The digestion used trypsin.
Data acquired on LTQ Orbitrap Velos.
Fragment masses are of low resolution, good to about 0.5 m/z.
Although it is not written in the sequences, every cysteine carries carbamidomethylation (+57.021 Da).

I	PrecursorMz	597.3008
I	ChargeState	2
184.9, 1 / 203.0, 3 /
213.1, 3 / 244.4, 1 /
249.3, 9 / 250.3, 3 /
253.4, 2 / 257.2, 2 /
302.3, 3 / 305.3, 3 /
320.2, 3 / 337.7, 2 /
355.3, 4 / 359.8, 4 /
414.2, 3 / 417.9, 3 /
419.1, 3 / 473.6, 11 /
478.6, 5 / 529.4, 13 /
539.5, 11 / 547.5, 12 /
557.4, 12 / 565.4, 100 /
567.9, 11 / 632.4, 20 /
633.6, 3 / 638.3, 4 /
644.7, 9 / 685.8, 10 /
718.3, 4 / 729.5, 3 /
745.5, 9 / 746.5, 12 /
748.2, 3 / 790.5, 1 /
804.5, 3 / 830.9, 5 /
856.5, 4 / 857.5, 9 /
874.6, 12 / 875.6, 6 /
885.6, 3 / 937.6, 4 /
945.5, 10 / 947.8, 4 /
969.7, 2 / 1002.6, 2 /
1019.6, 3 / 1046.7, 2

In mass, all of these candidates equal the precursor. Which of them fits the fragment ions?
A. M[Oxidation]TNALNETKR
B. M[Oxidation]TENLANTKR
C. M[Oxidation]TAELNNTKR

C. Matched fragment ions of the b and y series: 7 for A, 6 for B and 10 for C.

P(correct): 0.99
Labelled peaks: y5 at 632.4, y7 at 874.6, y8++ at 473.6, y8 at 945.5, b2 at 249.3, y6 at 745.5, y7-NH3 at 857.5, y7 M+1 at 875.6, y7-H2O at 856.5, y5 M+1 at 633.6, b3-H2O at 302.3, b3 at 320.2, b9 at 1019.6, b9-NH3 at 1002.6, b7 at 790.5